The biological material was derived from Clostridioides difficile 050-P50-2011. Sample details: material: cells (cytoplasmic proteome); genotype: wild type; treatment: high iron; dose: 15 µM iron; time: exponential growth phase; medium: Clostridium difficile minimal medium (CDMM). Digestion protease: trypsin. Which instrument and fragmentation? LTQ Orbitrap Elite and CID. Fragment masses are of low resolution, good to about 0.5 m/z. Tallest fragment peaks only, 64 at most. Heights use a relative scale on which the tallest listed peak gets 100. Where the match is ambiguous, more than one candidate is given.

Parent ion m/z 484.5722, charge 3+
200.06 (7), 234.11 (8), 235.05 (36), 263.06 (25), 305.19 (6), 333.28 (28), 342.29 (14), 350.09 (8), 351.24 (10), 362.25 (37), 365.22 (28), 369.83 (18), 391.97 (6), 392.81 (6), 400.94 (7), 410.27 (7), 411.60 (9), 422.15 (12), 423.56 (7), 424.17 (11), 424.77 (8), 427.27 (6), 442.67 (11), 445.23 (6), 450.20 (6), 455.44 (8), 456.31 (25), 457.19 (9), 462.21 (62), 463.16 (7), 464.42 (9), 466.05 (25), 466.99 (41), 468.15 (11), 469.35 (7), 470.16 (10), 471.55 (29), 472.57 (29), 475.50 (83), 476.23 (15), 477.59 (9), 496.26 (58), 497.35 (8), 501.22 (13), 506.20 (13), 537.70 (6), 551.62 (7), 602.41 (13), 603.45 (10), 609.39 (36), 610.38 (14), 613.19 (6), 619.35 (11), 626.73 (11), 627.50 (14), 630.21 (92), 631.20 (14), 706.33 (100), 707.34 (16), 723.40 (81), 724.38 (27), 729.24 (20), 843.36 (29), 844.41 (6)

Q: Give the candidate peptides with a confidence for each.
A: AQEGDEVNLYVSK
Confidence: 0.99
Other candidates: none

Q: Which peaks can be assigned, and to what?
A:
mz,ion
630.21,b_6
723.40,y_6
496.26,y_4
362.25,y_6^2
609.39,y_5
843.36,b_8
365.22,b_7^2
333.28,y_3
724.38,y_6 M+1
729.24,b_7
476.23,y_8^2
631.20,b_6 M+1
610.38,y_5 M+1
501.22,b_5
422.15,b_8^2
626.73,y_11^2
411.60,y_7^2
497.35,y_4 M+1
234.11,y_2
200.06,b_2
613.19,b_6-NH3
305.19,y_5^2
844.41,b_8 M+1

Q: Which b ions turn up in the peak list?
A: b2, b5, b6, b7 and b8.